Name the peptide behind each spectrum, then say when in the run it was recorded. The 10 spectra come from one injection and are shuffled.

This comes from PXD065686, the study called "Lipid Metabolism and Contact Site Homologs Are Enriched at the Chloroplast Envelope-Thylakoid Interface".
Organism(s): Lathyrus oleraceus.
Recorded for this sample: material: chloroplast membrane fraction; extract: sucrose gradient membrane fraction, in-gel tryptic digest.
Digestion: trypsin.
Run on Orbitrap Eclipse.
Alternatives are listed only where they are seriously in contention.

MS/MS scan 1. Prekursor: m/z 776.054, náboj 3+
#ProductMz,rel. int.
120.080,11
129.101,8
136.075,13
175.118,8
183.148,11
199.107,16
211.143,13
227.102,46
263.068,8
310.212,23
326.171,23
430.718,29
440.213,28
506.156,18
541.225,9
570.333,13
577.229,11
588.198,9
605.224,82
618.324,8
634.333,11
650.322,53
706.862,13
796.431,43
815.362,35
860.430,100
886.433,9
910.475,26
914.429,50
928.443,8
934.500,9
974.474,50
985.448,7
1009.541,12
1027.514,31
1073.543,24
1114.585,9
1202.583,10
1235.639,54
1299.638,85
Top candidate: M[Oxidation]DENVPLVIPEVNPEAM[Oxidation]AGIR
Assignment confidence: very strong
Next best: none
Explained peaks:
y1 175.118
internal-PL-28 183.148
internal-PE-28 199.107
internal-PL 211.143
internal-PE 227.102
b2 263.068
internal-VPL 310.212
internal-PEV 326.171
y8^2 430.718
internal-ENVP 440.213
b4 506.156
b5-64 541.225
y6-64 570.333
a5 577.229
b5-17 588.198
b5 605.224
y12-64^2 618.324
y6 634.333
y12^2 650.322
y13^2 706.862
y8-64 796.431
b7 815.362
y8 860.430
a8 886.433
y9-64 910.475
b8 914.429
y9 974.474
y10-64 1009.541
b9 1027.514
y10 1073.543
y11 1202.583
y12-64 1235.639
y12 1299.638
Retention time: 89.4 min

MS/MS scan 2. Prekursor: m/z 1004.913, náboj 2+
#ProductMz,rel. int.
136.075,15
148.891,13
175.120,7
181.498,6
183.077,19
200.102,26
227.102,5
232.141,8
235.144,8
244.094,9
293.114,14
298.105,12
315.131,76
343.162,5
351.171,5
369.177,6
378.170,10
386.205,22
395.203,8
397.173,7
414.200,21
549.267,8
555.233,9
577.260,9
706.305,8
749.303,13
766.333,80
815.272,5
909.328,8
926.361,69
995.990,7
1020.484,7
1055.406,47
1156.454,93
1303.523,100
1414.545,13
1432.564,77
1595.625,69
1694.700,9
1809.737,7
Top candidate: AQDVYEFTEC[Carbamidomethyl]PNC[Carbamidomethyl]YGR
Assignment confidence: very strong
Next best: none
Explained peaks:
imm(Y) 136.075
y1 175.120
b2-17 183.077
b2 200.102
y2 232.141
internal-QD 244.094
internal-YE 293.114
b3-17 298.105
b3 315.131
internal-QDV 343.162
internal-DVY 378.170
a4 386.205
y3 395.203
b4-17 397.173
b4 414.200
a5 549.267
y4 555.233
b5 577.260
b6 706.305
y6-17 749.303
y6 766.333
y7-17 909.328
y7 926.361
y8 1055.406
y9 1156.454
y10 1303.523
y11-18 1414.545
y11 1432.564
y12 1595.625
y13 1694.700
y14 1809.737
Retention time: 62.4 min

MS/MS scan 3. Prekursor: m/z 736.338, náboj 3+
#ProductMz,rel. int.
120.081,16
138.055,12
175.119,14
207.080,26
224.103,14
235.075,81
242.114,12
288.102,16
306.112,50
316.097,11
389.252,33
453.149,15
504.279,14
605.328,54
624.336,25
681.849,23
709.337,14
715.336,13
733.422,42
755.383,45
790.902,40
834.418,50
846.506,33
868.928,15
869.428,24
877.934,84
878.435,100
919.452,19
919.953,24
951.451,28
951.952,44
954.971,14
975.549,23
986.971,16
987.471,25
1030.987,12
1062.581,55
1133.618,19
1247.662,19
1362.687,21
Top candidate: M[Oxidation]SAM[Oxidation]SSAFDNASELKTDLTR
Assignment confidence: very strong
Next best: none
Explained peaks:
imm(F) 120.081
y1 175.119
a2 207.080
b2 235.075
b3-64 242.114
b3-18 288.102
b3 306.112
y3 389.252
b4 453.149
y4 504.279
y5 605.328
y11^2 624.336
y12^2 681.849
y6 733.422
y13^2 755.383
y14^2 790.902
y15^2 834.418
y7 846.506
y16-18^2 868.928
y16-17^2 869.428
y16^2 877.934
y16^2 iso1 878.435
y17-64^2 919.452
y17-64^2 iso1 919.953
y17^2 951.451
y17^2 iso1 951.952
y18-64^2 954.971
y8 975.549
y18^2 986.971
y18^2 iso1 987.471
y9 1062.581
y10 1133.618
y11 1247.662
y12 1362.687
Retention time: 62.3 min

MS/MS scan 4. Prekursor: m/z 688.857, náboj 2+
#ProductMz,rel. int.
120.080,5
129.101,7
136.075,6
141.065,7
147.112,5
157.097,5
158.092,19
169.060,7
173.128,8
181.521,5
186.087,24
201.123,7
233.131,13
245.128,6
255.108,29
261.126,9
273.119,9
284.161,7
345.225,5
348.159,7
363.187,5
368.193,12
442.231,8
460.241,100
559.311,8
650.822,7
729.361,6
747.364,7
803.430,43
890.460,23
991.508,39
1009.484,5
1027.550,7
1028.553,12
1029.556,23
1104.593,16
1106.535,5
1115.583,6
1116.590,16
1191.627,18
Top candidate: NASLTSPFVPSEK
Assignment confidence: very strong
Next best: none
Explained peaks:
imm(F) 120.080
y1-18 129.101
y1 147.112
a2 158.092
b2-17 169.060
internal-SL-28 173.128
b2 186.087
internal-SL 201.123
internal-PF 245.128
b3-18 255.108
b3 273.119
internal-VPS 284.161
y3 363.187
b4-18 368.193
y4-18 442.231
y4 460.241
y5 559.311
y7 803.430
y8 890.460
y9 991.508
y10 1104.593
y11 1191.627
Retention time: 59.0 min

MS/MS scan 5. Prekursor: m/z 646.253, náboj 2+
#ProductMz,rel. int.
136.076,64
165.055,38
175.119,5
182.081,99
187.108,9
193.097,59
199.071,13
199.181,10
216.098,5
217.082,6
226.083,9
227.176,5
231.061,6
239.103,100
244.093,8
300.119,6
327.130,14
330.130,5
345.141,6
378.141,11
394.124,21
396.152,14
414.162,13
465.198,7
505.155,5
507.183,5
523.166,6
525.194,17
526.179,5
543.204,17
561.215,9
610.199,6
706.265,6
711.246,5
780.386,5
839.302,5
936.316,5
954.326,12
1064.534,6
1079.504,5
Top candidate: ENTSEYDDVGY
Assignment confidence: very strong
Next best: none
Explained peaks:
imm(Y) 136.076
y1 182.081
internal-SE-18 199.071
a2 216.098
internal-SE 217.082
b2-18 226.083
internal-DD 231.061
y2 239.103
b2 244.093
b3-18 327.130
internal-DDV 330.130
b3 345.141
internal-YDD 394.124
b4-18 414.162
internal-EYDD 523.166
b5-18 543.204
b5 561.215
b6-18 706.265
b7 839.302
b8-18 936.316
b8 954.326
Retention time: 49.6 min

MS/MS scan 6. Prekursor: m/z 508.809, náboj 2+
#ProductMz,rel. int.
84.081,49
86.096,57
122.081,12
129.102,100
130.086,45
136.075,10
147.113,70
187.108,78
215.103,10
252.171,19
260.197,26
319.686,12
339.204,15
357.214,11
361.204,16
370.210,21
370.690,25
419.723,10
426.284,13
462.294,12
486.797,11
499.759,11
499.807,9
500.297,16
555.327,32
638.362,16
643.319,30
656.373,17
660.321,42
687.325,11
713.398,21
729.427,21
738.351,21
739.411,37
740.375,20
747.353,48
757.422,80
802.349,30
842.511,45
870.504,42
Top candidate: RAVVETTLK
Assignment confidence: very strong
Next best: none
Explained peaks:
imm(K-17) 84.081
imm(L/I) 86.096
y1-18 129.102
y1-17 130.086
y1 147.113
y2 260.197
b6-18^2 319.686
b7-18^2 370.210
b4 426.284
y4 462.294
parent-18^2 499.807
parent-17^2 500.297
b5 555.327
b6-18 638.362
b6 656.373
a7 729.427
b7-18 739.411
b7 757.422
a8 842.511
b8 870.504
Retention time: 17.2 min

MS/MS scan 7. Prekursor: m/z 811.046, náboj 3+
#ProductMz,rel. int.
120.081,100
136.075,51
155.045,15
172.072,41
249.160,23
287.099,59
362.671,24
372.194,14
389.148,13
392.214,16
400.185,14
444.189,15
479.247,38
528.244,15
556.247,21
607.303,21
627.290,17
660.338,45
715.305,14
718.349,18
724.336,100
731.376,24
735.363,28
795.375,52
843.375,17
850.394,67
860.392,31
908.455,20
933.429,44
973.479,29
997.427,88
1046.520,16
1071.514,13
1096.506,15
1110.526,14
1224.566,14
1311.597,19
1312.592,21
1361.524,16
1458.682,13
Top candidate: NGDIQGFQLFSNIM[Oxidation]DQQSSGTK
Assignment confidence: very strong
Next best: none
Explained peaks:
imm(F) 120.081
b2-17 155.045
b2 172.072
b3 287.099
y4 392.214
b4 400.185
y5 479.247
b5 528.244
y6 607.303
b7-17 715.305
y7-17 718.349
y7 735.363
b8-17 843.375
y8 850.394
b8 860.392
y9-64 933.429
b9 973.479
y9 997.427
y10-64 1046.520
y10 1110.526
y11 1224.566
y12 1311.597
y12 iso1 1312.592
y13 1458.682
Retention time: 86.6 min

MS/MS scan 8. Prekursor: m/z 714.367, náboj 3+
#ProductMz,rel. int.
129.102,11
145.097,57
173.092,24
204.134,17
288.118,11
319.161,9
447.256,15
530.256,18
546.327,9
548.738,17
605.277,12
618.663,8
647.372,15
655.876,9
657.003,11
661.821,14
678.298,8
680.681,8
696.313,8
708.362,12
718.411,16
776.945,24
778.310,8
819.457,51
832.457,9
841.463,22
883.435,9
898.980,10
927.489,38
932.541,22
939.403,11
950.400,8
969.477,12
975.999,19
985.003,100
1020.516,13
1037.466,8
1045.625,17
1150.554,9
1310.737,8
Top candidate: TADGDEGGKHQLITATVKDGK
Assignment confidence: very strong
Next best: none
Explained peaks:
y1-18 129.102
a2 145.097
b2 173.092
y2 204.134
b3 288.118
y3 319.161
y4 447.256
y5 546.327
b11^2 548.738
b12^2 605.277
y18^3 618.663
y6 647.372
y12^2 655.876
y19^3 657.003
b13^2 661.821
y20^3 680.681
parent-18^3 708.362
y7 718.411
y15^2 776.945
y8 819.457
y16-18^2 832.457
y16^2 841.463
y17^2 898.980
y18^2 927.489
y9 932.541
b10-18 950.400
b19^2 969.477
y19-18^2 975.999
y19^2 985.003
y20^2 1020.516
y10 1045.625
y12 1310.737
Retention time: 19.2 min

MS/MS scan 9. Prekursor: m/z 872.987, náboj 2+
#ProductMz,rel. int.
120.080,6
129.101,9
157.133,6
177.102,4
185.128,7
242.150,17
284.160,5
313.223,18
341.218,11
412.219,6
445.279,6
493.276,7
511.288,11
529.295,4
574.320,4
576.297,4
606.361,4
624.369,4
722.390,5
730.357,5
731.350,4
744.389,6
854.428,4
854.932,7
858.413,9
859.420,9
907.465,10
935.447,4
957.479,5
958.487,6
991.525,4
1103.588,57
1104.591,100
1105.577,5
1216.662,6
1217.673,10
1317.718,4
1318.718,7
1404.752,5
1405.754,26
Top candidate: LAGVSTIPVWFEAGAVK
Assignment confidence: very strong
Next best: none
Explained peaks:
imm(F) 120.080
y1-18 129.101
a2 157.133
b2 185.128
b3 242.150
a4 313.223
b4 341.218
y5 445.279
b6-18 511.288
b6 529.295
y6 574.320
b7-18 624.369
internal-PVWFEA 730.357
y8 907.465
y10 1103.588
y11 1216.662
y12 1317.718
y13 1404.752
Retention time: 98.3 min

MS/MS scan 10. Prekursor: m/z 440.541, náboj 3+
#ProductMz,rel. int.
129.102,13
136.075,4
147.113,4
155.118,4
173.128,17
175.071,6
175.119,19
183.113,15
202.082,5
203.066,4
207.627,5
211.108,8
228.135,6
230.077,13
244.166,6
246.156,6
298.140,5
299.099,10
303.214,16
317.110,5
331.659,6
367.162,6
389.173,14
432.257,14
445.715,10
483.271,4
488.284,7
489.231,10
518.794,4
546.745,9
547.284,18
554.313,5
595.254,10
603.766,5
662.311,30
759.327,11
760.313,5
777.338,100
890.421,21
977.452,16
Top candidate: LNDSIDDDEKR
Assignment confidence: very strong
Next best: none
Explained peaks:
internal-DS-28 175.071
y1 175.119
internal-ND-28 202.082
internal-DS 203.066
y3-18^2 207.627
b2-17 211.108
b2 228.135
internal-ND 230.077
internal-NDS-18 299.099
y2 303.214
internal-NDS 317.110
y5^2 331.659
y6^2 389.173
y3 432.257
y7^2 445.715
y8^2 489.231
y9^2 546.745
y4 547.284
y10-17^2 595.254
y10^2 603.766
y5 662.311
y6-18 759.327
y6-17 760.313
y6 777.338
y7 890.421
y8 977.452
Retention time: 15.8 min